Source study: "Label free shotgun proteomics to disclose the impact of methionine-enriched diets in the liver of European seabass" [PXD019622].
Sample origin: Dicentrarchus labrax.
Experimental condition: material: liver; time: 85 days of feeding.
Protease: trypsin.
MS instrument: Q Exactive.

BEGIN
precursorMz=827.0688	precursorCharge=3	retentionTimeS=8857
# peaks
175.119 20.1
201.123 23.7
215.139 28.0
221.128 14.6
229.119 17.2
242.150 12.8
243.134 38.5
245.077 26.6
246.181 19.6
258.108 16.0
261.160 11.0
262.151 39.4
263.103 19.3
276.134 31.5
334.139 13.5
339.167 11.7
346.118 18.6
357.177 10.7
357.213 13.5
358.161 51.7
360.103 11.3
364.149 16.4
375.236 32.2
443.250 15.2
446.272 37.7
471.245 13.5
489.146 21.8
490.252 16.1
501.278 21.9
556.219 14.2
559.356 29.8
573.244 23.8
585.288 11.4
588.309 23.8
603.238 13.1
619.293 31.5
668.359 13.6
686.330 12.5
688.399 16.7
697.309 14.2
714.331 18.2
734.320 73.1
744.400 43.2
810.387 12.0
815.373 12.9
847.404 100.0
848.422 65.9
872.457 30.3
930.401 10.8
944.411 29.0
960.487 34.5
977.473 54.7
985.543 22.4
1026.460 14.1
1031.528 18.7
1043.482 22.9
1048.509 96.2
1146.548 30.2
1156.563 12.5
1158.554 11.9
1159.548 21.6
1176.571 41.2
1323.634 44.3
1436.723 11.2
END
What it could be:
1) INC[Carbamidomethyl]GQIEEVIFQAEC[Carbamidomethyl]ELALSR	99%
Modified residues: carbamidomethylation on C3 and carbamidomethylation on C15
Calculated monoisotopic mass: 2478.1883 Da
Precursor mass error: -1.5 ppm
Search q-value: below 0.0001
Source protein: NADH dehydrogenase [ubiquinone] 1 alpha subcomplex subunit 5 (A0A8C4GMK3)
Organism: Dicentrarchus labrax
Neutral mass: 2478.185 Da
Residues the ladder does not order: I1-Q5
Matched peaks: 175.12 -> y1+, 262.15 -> y2+, 375.24 -> y3+, 446.27 -> y4+, 559.36 -> y5+, 688.40 -> y6+, 848.42 -> y7+, 977.47 -> y8+, 1048.51 -> y9+, 1176.57 -> y10+, 1323.63 -> y11+, 1436.72 -> y12+, 573.24 -> b5+, 686.33 -> b6+, 815.37 -> b7+, 944.41 -> b8+, 1043.48 -> b9+, 1156.56 -> b10+, 1158.55 -> y10-H2O+, 1159.55 -> y10-NH3+, 556.22 -> b5-NH3+, 1026.46 -> b9-NH3+, 201.12 -> int(LS), 215.14 -> int(IE-CO), 229.12 -> int(EV), 242.15 -> int(QI), 243.13 -> int(IE), 261.16 -> int(IF), 276.13 -> int(FQ), 346.12 -> int(C[Carbamidomethyl]GQ), 358.16 -> int(EEV), 471.25 -> int(IEEV)